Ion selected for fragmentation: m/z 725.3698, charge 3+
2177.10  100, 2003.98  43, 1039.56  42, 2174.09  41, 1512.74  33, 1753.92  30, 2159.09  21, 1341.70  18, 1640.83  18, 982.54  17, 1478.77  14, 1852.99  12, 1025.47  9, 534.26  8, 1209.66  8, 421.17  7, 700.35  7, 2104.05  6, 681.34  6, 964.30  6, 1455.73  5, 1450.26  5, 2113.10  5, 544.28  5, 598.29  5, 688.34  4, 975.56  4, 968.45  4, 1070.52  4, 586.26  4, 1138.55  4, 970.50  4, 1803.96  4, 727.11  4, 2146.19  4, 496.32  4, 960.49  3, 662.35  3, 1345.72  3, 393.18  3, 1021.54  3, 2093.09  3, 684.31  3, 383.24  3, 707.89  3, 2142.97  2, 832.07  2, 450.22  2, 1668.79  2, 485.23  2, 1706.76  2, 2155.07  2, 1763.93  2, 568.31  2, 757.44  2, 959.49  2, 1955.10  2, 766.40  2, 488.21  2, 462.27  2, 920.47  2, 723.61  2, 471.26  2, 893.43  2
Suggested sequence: AVC[+47.9847]VLKGDGPVQGTIHFEQK (prob. 0.40) / something unlisted (prob. 0.60)
Marked peaks: y5 688.34 | y8 959.49 | y13 1455.73 | y14 1512.74 | y15 1640.83 | y16 1753.92 | y17 1852.99 | y18 2003.98 | b4 421.17 | b5 534.26 | b6 662.35 | b11(2+) 544.28 | b11-NH3 1070.52 | a4 393.18 | parent 2174.09

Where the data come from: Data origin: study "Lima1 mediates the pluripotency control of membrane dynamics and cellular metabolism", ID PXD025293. Organism: Mus musculus. Sample details: treatment: proximity-dependent biotinylation of Lima1 interactors; extract: anti-biotin antibody enrichment of biotinylated peptides. The peptides come from proteins digested with trypsin. Instrument of acquisition: timsTOF Pro. The peak lists were processed by MaxQuant, which moves fragments of known charge to their 1+ m/z.